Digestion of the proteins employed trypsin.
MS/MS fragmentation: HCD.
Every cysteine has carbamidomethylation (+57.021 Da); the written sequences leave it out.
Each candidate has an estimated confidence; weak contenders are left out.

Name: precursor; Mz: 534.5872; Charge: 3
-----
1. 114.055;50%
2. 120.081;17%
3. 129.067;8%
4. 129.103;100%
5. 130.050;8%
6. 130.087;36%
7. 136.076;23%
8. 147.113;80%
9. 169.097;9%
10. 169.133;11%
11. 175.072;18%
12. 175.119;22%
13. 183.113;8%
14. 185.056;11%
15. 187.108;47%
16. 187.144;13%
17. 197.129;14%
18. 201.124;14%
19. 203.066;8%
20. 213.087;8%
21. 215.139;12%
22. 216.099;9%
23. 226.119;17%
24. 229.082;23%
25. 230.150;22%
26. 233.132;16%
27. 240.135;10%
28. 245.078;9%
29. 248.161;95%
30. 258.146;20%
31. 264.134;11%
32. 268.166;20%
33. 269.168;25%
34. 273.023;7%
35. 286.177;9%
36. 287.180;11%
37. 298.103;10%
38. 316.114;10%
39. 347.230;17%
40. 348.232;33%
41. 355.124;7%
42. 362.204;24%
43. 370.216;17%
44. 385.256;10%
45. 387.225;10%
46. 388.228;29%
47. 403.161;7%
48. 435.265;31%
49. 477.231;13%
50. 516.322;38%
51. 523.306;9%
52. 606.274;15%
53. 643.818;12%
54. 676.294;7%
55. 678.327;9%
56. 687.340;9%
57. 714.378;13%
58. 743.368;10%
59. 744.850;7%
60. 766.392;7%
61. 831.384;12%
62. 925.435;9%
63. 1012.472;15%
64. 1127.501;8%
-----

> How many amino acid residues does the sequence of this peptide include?
It has 14 residues.

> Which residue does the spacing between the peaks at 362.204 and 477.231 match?
For a gap of 115.027, the match is aspartate (D), with residue mass 115.027.

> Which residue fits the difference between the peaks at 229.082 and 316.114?
Taking the difference yields 87.032, in agreement with serine (S), residue mass 87.032.

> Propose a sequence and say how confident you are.
[Acetyl]-ADSGLREPQEDSQK - near certain

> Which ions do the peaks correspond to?
114.06: b1
129.10: y1-H2O
130.09: y1-NH3
147.11: y1
229.08: b2
258.15: y2-NH3
298.10: b3-H2O
316.11: b3
355.12: b4-H2O
362.20: y3
477.23: y4
606.27: y5
643.82: y11++
678.33: y12-H2O++
687.34: y12++
744.85: y13++
831.38: y7

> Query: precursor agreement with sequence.
By calculation the m/z is 534.5849, which means an error of +4.3 ppm.

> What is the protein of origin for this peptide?
Torsin-1A-interacting protein 2 (TOR1AIP2, Q8NFQ8), residues 2 to 15.

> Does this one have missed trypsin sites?
The missed-cleavage count is 1, with no cut after R6.

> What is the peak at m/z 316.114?
m/z 316.114 is b3: the first 3 residues (ADS), charge 1+.